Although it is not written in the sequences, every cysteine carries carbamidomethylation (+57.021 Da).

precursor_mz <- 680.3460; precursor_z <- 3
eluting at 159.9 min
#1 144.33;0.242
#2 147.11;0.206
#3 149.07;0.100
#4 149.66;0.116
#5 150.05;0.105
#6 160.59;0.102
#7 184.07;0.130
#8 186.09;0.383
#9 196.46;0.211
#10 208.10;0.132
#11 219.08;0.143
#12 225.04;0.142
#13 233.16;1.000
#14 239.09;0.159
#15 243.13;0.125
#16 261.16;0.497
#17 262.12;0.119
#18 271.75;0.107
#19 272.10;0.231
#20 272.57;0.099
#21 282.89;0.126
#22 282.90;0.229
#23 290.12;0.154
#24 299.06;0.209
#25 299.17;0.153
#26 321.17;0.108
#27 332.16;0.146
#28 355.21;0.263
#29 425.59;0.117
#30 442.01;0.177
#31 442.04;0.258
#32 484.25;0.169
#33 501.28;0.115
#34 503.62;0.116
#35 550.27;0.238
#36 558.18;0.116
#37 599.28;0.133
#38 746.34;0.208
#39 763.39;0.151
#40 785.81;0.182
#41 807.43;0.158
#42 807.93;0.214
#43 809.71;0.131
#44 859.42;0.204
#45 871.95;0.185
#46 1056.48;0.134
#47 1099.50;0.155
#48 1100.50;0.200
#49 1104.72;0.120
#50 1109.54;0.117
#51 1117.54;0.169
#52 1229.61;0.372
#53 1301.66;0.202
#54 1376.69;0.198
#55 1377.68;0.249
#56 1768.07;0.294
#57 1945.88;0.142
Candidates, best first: {"LFASMIFLQEIFDEHAK": 0.99}
Modifications: none
Formula: C96H143N21O26S
Bonds covered: 8 of 16
From protein: EF-hand domain-containing protein (A0A671W847)
Taxon: Sparus aurata
Residues the ladder does not order: L1-F2, A3-M5, I6-F7, L8-E10, F12-D13, H15-A16
Peak annotations: 147.11 -> y1, 233.16 -> a2, 261.16 -> b2, 272.10 -> internal ASM-H2O, 290.12 -> internal ASM, 332.16 -> internal SMI, 355.21 -> y3, 484.25 -> y4, 550.27 -> b5, 746.34 -> y6, 859.42 -> y7, 1099.50 -> y9-NH3, 1100.50 -> y9-NH3 isotope, 1229.61 -> y10

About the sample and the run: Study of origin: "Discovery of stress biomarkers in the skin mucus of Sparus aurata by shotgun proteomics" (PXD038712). Taxonomy: Sparus aurata. Recorded for this sample: material: skin mucus; treatment: repeated net-handling. Protease: trypsin. The measurements were made on Q Exactive.